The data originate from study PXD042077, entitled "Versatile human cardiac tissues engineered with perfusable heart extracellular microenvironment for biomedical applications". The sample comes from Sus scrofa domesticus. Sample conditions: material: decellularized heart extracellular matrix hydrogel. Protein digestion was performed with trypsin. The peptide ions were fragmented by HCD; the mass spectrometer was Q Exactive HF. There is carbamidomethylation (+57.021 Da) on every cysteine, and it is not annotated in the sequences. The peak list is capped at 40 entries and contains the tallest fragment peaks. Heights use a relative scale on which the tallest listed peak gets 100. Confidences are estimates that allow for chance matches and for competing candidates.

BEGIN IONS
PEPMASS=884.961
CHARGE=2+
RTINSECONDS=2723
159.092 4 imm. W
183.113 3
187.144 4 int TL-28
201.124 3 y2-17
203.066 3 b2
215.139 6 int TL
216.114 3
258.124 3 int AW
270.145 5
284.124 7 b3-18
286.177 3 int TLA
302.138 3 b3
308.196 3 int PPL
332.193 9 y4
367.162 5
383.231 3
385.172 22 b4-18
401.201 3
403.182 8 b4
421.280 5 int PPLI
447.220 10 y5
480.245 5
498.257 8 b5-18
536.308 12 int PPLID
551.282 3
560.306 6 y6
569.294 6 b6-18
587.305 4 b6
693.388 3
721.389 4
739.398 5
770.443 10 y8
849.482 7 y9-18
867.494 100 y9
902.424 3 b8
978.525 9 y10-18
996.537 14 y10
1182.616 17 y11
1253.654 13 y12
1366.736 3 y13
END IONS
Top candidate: DSVTLAWEPPLIDGGAK
Chance of being right: 0.99
Mods: none; Elemental formula: C80H125N19O26; Share of listed intensity explained: 88%; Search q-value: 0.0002; Observed mass: 1767.907 Da; Residues the ladder does not order: D1-S2, P10-L11, G14-K17